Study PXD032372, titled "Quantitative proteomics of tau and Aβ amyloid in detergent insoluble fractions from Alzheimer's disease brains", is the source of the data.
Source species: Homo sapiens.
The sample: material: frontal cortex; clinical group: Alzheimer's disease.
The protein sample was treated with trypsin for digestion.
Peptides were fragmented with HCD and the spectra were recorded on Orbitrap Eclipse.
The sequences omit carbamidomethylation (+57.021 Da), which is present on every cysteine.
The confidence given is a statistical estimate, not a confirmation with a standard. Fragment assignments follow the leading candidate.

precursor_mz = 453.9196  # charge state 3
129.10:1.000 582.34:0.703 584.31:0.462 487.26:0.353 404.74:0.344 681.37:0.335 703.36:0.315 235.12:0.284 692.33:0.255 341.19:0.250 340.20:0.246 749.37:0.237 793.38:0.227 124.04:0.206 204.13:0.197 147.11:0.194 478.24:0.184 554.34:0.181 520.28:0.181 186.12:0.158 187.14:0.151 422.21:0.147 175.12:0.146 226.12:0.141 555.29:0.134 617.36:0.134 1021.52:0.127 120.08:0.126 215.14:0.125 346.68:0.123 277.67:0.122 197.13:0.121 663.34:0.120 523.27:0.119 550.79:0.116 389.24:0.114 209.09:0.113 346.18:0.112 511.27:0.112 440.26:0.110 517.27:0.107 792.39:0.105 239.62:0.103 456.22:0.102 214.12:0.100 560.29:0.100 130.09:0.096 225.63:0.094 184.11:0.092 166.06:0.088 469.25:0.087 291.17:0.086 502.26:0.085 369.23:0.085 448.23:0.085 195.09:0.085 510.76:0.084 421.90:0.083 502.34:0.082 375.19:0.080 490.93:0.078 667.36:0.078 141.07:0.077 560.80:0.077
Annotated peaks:
175.12 → y1
340.20 → b6^2+
341.19 → y6^2+
469.25 → b4
487.26 → y4
520.28 → b10-H2O^2+
554.34 → a5
582.34 → b5
584.31 → y5
681.37 → y6
Proposed peptides:
- TNRPLPPPPSQR 99%
Modifications: none; Molecular formula: C59H98N20O17; Calculated mass: 1358.7419 Da; Error: -3.6 ppm; Explained intensity: 27%; Protein's organism: Homo sapiens; Order taken from the database: T1-P4, P9-Q11
Another precursor seems to contribute: DKPHVNVGTIGHVDHGK, 4+, precursor 453.24. Ions: y1 147.11, y2 204.13, y4 456.22, b4 478.24, y5 555.29, y7 749.37